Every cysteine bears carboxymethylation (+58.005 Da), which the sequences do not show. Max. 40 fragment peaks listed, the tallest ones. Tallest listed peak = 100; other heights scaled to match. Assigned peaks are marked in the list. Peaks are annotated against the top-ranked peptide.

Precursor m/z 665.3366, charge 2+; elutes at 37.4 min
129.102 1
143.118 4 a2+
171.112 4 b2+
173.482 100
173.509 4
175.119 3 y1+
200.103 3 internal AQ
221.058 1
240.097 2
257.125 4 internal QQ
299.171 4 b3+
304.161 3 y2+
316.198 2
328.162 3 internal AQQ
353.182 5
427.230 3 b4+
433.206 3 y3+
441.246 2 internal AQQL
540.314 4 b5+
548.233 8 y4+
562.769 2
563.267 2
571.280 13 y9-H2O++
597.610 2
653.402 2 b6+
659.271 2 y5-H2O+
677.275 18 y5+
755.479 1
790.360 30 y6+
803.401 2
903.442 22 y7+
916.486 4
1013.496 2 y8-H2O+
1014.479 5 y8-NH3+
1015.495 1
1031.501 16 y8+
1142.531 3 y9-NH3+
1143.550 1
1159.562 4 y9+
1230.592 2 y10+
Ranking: {"VAQQLLEDEER": "confident"}
Formula: C55H92N16O22
Error: +1.1 ppm
Cleavages seen: 10 of 10
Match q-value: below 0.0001
Precursor neutral mass: 1328.659 Da
Order taken from the database: none

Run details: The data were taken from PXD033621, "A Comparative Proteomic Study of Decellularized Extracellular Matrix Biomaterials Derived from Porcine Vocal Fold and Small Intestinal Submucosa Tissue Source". The sample is from Sus scrofa. The sample: material: vocal fold; treatment: decellularized. The protease used was trypsin. What were the spectra measured on? Orbitrap Fusion.